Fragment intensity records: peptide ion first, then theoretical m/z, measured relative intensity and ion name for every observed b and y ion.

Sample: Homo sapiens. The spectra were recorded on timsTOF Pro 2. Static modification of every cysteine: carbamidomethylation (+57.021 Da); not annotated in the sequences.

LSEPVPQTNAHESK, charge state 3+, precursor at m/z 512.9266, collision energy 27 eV
201.123/10.9 [b2]; 330.166/38.6 [b3]; 363.187/14.8 [y3]; 457.720/21.9 [y8++];
500.246/5.7 [y4]; 506.246/100.0 [y9++]; 526.287/13.8 [b5]; 555.781/20.9 [y10++];
571.283/27.1 [y5]; 604.307/48.1 [y11++]; 623.340/29.1 [b6]; 668.828/24.3 [y12++];
685.326/28.6 [y6]; 695.833/19.5 [b13++]; 712.344/48.6 [y13++]; 751.398/5.2 [b7];
786.374/10.9 [y7]; 914.433/14.8 [y8]; 1011.485/16.7 [y9]; 1174.585/12.4 [b11];
1207.607/10.9 [y11]

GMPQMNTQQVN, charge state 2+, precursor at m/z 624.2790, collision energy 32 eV
232.129/55.3 [y2]; 360.188/100.0 [y3]; 414.181/51.1 [b4]; 545.221/89.4 [b5];
589.294/66.0 [y5]; 760.312/23.4 [b7]; 888.370/44.7 [b8]; 1016.429/59.6 [b9];
1115.497/66.0 [b10]

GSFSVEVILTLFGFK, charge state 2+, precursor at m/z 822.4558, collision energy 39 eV
292.129/100.0 [b3]; 351.203/92.9 [y3]; 379.161/46.4 [b4]; 478.230/78.6 [b5];
498.271/46.4 [y4]; 607.272/17.9 [b6]; 611.355/51.8 [y5]; 706.341/67.9 [b7];
712.403/82.1 [y6]; 819.425/48.2 [b8]; 825.487/100.0 [y7]; 938.571/73.2 [y8];
1037.639/48.2 [y9]; 1166.682/41.1 [y10]

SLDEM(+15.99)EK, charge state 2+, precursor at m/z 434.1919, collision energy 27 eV
276.155/6.7 [y2]; 316.150/27.4 [b3]; 423.191/7.3 [y3]; 552.233/27.4 [y4];
667.260/100.0 [y5]; 721.271/13.4 [b6]; 780.344/13.4 [y6]

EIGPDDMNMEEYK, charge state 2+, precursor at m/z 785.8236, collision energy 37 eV
243.134/53.4 [b2]; 300.155/57.3 [b3]; 310.176/53.4 [y2]; 439.219/10.7 [y3];
512.235/9.7 [b5]; 568.261/100.0 [y4]; 627.262/51.5 [b6]; 699.302/20.4 [y5];
813.345/9.7 [y6]; 944.385/28.1 [y7]; 1059.412/42.7 [y8]